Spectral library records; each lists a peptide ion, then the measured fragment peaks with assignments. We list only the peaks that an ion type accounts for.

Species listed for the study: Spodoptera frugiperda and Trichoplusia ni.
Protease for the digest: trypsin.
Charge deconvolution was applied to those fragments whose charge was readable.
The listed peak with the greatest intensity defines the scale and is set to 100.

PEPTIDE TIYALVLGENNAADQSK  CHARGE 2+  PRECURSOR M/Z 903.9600
129.102/50% y1-H2O+
130.086/28% y1-NH3+
136.076/70% immonium Y
147.113/43% y1+
158.092/27% int. NA-CO
185.128/13% int. AL
186.088/32% int. NA
187.144/68% a2+
197.129/12% b2-H2O+
215.139/59% b2+
234.145/19% y2+
235.107/31% int. YA
345.177/15% y3-NH3+
348.192/43% int. IYA
360.192/13% b3-H2O+
362.204/22% y3+
378.202/43% b3+
431.229/59% b4-H2O+
447.261/12% int. YALV
449.240/56% b4+
477.230/38% y4+
544.314/40% b5-H2O+
562.325/20% b5+
643.380/15% b6-H2O+
733.348/22% y7+
847.387/31% y8+
976.437/16% y9+
1016.432/22% y10-NH3+
1033.454/100% y10+
1146.539/70% y11+
1245.603/32% y12+
1358.693/13% y13+
Estimated probability: 0.90

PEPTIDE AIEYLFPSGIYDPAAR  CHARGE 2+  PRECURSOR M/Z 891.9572
120.081/48% immonium F
136.076/8% immonium Y
157.134/19% a2+
175.119/13% y1+
185.129/22% b2+
314.171/24% b3+
388.185/8% int. IEY-H2O
406.198/10% int. IEY
414.246/100% y4+
449.238/8% a4+
477.236/15% b4+
949.471/5% y9+
1046.527/67% y10+
1193.594/21% y11+
Estimated probability: 0.99